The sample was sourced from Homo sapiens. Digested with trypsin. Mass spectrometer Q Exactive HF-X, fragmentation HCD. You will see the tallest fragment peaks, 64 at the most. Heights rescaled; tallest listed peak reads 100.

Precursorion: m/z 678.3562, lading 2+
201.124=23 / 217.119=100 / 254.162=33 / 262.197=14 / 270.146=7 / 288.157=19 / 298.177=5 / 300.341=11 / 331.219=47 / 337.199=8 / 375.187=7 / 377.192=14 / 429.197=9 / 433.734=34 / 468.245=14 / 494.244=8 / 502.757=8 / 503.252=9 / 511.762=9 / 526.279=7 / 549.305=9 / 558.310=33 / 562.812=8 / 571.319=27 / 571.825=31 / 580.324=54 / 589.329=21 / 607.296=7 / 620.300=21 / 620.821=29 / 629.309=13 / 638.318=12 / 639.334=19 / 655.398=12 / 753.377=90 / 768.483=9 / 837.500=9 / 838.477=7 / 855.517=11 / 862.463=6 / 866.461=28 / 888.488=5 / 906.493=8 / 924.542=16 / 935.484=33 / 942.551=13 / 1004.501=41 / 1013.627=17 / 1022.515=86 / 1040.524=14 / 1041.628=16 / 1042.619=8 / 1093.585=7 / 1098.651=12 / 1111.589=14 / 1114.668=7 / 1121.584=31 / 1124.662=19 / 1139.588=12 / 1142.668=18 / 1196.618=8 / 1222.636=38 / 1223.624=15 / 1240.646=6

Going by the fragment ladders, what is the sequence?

From precursor m/z 678.3562 and charge 2+, the neutral mass comes to 1354.698 Da.

The b-ion series, read from the N-terminus, with a start of 1.007 (one proton):
b? 262.197: +261.190 = residues not identified by this step
b? 429.197: +167.000 = S(+79.97)
b? 639.334: +210.137 = maybe L/I + P; order not shown
b? 753.377: +114.043 = N
b? 866.461: +113.084 = L/I
b? 1040.524: +174.063 = possibly S + S
b? 1139.588: +99.064 = V
b? 1240.646: +101.058 = T
(MH+ - H2O) less the final b ion: 97.05 = P

Sequence with mass gaps: <gap 261.190>S[+79.9663]<gap 210.137>NL<gap 174.063>VTP. Any L could be I.

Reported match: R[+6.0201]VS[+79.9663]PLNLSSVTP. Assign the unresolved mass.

Gap 261.190 -> R[+6.0201]V (261.190)
Gap 210.137 -> PL (210.137)
Gap 174.063 -> SS (174.064)
Total: 1354.695 Da calculated, 1354.698 Da from the precursor.

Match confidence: confident
Assignments: 201.124 -> internal LS, 217.119 -> y(2), 262.197 -> b(2), 270.146 -> internal LSS-H2O, 288.157 -> internal LSS, 298.177 -> y(3)-H2O, 331.219 -> b(3)-H3PO4, 375.187 -> internal SSVT, 377.192 -> b(6)^2, 429.197 -> b(3), 433.734 -> b(7)^2, 468.245 -> b(8)-H2O^2, 511.762 -> b(9)-H2O^2, 620.821 -> b(11)^2, 639.334 -> b(5), 655.398 -> b(6)-H3PO4, 753.377 -> b(6), 768.483 -> b(7)-H3PO4, 855.517 -> b(8)-H3PO4, 866.461 -> b(7), 935.484 -> b(8)-H2O, 942.551 -> b(9)-H3PO4, 1022.515 -> b(9)-H2O, 1040.524 -> b(9), 1121.584 -> b(10)-H2O, 1139.588 -> b(10), 1142.668 -> b(11)-H3PO4, 1222.636 -> b(11)-H2O, 1223.624 -> b(11)-NH3, 1240.646 -> b(11)